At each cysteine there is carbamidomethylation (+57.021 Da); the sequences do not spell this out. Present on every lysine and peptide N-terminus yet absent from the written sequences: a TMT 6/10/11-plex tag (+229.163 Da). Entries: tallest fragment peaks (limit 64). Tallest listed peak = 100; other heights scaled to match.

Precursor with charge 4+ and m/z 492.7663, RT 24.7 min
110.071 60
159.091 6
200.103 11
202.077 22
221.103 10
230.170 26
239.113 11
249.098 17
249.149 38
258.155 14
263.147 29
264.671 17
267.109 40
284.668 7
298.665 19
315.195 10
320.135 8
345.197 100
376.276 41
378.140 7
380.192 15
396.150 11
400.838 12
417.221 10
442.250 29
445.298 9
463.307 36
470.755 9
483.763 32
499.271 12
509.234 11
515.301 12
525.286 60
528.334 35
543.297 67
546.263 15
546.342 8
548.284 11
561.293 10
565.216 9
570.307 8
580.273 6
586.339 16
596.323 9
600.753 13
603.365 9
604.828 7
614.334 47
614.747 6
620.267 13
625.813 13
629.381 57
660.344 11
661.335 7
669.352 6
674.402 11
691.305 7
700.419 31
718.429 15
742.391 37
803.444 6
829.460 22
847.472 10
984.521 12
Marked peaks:
y1: 376.276
y2: 463.307
y3: 546.342
y5: 718.429
y6: 847.472
b1: 345.197
b2: 442.250
b3: 543.297
b4: 614.334
b5: 742.391
b7: 984.521
b8(2+): 561.293
b9(2+): 625.813
b10(2+): 661.335
y2-H2O: 445.298
y3-H2O: 528.334
y3-H2O(2+): 264.671
y4-H2O: 629.381
y4-H2O(2+): 315.195
y5-H2O: 700.419
y6-H2O: 829.460
y7-H2O(2+): 483.763
y8-H2O(2+): 548.284
y9-H2O(2+): 604.828
y10-NH3(2+): 669.352
b3-H2O: 525.286
b4-H2O: 596.323
a3: 515.301
a4: 586.339
int AQ: 200.103
int EH-CO: 239.113
int EH-H2O: 249.098
int EH: 267.109
int EHE-H2O: 378.140
int LEH: 380.192
int EHE: 396.150
int LEHE: 509.234
Imm-H: 110.071
intact tag: 230.170
Match: DPTAQLEHEATT(-18.01)SK
Match confidence: 75%
Other contenders: DPTAQLEHEAT(-18.01)TSK [15%]; something unlisted [10%]
Same sequence; the site is what is uncertain.
Measured neutral mass: 1967.036 Da

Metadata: Sample: Chryseobacterium sp. P567. Sample conditions: strain: WX1; material: cells; time: 24 h; medium: doxycycline degradation medium. The proteins had been digested by trypsin. Measured on Orbitrap Exploris 480 (HCD).